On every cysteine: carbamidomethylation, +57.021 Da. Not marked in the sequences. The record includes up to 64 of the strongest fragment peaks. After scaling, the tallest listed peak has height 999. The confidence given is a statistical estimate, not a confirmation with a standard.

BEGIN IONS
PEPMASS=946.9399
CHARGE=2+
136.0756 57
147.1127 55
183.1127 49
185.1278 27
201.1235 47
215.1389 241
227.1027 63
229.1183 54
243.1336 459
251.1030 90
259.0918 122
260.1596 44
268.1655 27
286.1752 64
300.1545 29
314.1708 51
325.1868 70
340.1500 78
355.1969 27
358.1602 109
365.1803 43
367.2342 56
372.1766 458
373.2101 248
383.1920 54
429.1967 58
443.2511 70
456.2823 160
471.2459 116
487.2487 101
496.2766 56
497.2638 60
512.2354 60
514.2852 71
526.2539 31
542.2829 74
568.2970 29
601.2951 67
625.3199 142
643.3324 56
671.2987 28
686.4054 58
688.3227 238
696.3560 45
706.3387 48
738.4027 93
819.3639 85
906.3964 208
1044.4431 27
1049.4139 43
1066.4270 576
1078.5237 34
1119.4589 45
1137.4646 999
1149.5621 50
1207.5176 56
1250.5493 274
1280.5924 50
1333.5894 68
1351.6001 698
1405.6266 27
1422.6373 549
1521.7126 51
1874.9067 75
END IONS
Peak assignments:
y1 147.1127
int. LA 185.1278
int. EV-CO 201.1235
a2 215.1389
int. PE 227.1027
int. EV 229.1183
b2 243.1336
int. EE 259.0918
int. ATL-H2O 268.1655
int. ATL 286.1752
int. EVA 300.1545
int. EEV-H2O 340.1500
y3-H2O 355.1969
int. EEV 358.1602
b3 372.1766
y3 373.2101
int. EEVA 429.1967
a4 443.2511
b4 471.2459
y4 487.2487
a5 514.2852
b5 542.2829
y5 601.2951
b6-H2O 625.3199
b6 643.3324
y6-NH3 671.2987
y6 688.3227
b7-H2O 738.4027
y7 819.3639
y8 906.3964
y9-NH3 1049.4139
y9 1066.4270
y10-H2O 1119.4589
y10 1137.4646
y11 1250.5493
y12-H2O 1333.5894
y12 1351.6001
y13 1422.6373
y14 1521.7126
Candidates: {"LEEVATLACSMSNNPEK": "high"}
PTMs: only the fixed ones
Intensity explained: 83%
Bond coverage: 14 of 16
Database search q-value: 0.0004
Organism: Nematostella vectensis
Precursor neutral mass: 1891.865 Da
Residues whose order the peaks leave open: L1-E2, P15-E16

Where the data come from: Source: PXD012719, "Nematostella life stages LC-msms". The sample is from Nematostella vectensis. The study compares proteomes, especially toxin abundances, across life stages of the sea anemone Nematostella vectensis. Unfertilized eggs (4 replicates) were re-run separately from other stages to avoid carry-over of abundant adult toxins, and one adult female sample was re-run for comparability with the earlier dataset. Protein digestion was performed with trypsin. Spectra from Q Exactive. The software merged each recognised isotope cluster into one peak at charge 1.